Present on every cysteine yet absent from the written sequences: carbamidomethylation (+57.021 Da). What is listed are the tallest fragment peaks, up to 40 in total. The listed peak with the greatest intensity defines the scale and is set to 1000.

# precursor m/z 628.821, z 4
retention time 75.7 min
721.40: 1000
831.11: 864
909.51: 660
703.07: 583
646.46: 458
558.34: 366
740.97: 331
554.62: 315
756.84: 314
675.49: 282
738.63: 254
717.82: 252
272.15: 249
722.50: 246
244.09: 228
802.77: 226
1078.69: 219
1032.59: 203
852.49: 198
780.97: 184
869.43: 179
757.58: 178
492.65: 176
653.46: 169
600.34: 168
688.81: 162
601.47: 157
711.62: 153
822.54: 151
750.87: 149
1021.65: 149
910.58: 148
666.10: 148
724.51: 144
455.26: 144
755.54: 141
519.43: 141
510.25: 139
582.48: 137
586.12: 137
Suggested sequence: NLDLKGDLYMAGLAQGMYSNLPK
Certainty: secure
Modifications: none | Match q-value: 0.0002 | Residues whose order the peaks leave open: N1-L8, A11-G12, P22-K23
Ion assignments: y2 (244.09); y5 (558.34); y6 (721.40); y7 (852.49); y8 (909.51); y8^2 (455.26); y9^2 (519.43); y13^2 (675.49); y14^2 (740.97); b8 (869.43); b9 (1032.59); b10^2 (582.48); b12^2 (646.46); b13^2 (703.07); b14^2 (738.63); b15^2 (802.77); b16^2 (831.11); b19^2 (1021.65); b20^2 (1078.69); y6 M+1 (722.50); y8 M+1 (910.58)

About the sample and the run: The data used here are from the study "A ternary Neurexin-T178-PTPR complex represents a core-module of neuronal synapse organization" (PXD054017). The study covers Mus musculus and Rattus norvegicus. Conditions of this sample: material: brain membrane fraction; treatment: affinity purification with anti-NRX1-3; method: Orbitrap Elite, CID top10. Peptides were produced with trypsin as the protease. Frag. method: CID. Fragment masses are of low resolution, good to about 0.5 m/z.